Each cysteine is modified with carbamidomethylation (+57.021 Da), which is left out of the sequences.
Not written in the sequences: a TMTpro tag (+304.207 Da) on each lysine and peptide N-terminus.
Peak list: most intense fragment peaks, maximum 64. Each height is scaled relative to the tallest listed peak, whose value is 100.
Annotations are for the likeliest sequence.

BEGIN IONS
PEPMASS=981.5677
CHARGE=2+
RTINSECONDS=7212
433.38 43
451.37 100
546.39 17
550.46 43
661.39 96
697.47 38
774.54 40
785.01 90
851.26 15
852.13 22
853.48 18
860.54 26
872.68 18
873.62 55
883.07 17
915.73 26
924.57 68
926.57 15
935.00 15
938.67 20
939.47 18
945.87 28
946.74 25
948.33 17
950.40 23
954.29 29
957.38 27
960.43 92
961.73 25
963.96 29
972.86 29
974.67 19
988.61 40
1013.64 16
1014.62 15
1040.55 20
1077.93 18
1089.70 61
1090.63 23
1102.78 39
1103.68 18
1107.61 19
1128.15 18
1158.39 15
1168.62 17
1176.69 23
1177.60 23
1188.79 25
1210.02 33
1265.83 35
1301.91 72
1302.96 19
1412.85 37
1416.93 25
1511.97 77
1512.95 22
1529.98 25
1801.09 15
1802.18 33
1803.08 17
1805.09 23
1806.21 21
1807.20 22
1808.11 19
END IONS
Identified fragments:
b(1) 433.38
y(1) 451.37
b(2) 546.39
y(2) 550.46
b(3) 661.39
y(3) 697.47
b(4) 774.54
y(4) 860.54
b(5) 873.62
p-H2O++ 972.86
y(5) 974.67
b(6) 988.61
y(6) 1089.70
y(6) iso1 1090.63
b(7) 1102.78
b(7) iso1 1103.68
y(7) 1188.79
b(8) 1265.83
y(8) 1301.91
y(8) iso1 1302.96
b(9) 1412.85
y(9) 1416.93
b(10) 1511.97
y(10) 1529.98
Assignment: QIDLVDNYFVK
Posterior probability: 0.99
Formula: C79[13C]14H146N16[15N]4O25 | Calculated mass: 1961.1119 Da | Error: +4.6 ppm | Bonds covered: 10 of 10 | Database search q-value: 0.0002 | Taxon: Homo sapiens | Measured neutral mass: 1961.121 Da | Order not shown by the fragments: none

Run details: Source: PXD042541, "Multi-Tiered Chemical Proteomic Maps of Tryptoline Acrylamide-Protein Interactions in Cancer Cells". Biological source: Homo sapiens. Human cancer cells treated with alkynylated stereoprobes; labelled proteins enriched and analysed by multiplexed chemoproteomic LC-MS/MS on Orbitrap Fusion/Eclipse. The proteins underwent trypsin digestion. MS/MS fragmentation: CID. Fragment m/z values are accurate only to about 0.5.